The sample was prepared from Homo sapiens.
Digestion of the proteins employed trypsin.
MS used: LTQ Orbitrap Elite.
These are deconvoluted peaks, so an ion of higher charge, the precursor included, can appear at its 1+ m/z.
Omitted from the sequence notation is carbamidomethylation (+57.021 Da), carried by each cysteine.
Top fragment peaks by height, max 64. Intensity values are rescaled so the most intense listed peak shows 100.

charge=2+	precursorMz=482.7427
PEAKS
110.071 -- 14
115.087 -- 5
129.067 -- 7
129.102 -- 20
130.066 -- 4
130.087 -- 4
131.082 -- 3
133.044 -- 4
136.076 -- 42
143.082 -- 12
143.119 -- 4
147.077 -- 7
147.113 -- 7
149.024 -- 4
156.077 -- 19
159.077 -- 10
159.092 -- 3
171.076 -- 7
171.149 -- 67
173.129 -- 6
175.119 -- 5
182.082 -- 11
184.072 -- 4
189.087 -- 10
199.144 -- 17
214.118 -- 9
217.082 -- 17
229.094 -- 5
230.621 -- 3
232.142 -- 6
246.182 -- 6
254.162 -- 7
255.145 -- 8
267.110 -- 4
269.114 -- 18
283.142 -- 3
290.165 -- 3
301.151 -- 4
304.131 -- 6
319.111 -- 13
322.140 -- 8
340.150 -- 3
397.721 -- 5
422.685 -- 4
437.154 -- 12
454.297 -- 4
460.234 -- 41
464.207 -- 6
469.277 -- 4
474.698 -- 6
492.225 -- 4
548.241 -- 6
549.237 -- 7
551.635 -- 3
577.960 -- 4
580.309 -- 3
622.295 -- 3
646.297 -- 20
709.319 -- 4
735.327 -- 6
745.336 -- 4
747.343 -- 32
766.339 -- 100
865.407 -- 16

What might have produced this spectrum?
1) VVGSTCDVK (prob. 0.99)

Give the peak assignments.
766.339	y_7
171.149	a_2
129.102	y_1-H2O
199.144	b_2
865.407	y_8
147.113	y_1
246.182	y_2
709.319	y_6
130.087	y_1-NH3
133.044	imm. C(cam)

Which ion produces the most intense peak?
m/z 766.339 is assigned as y_7, that is, the last 7 residues (GSTCDVK), charge 1+.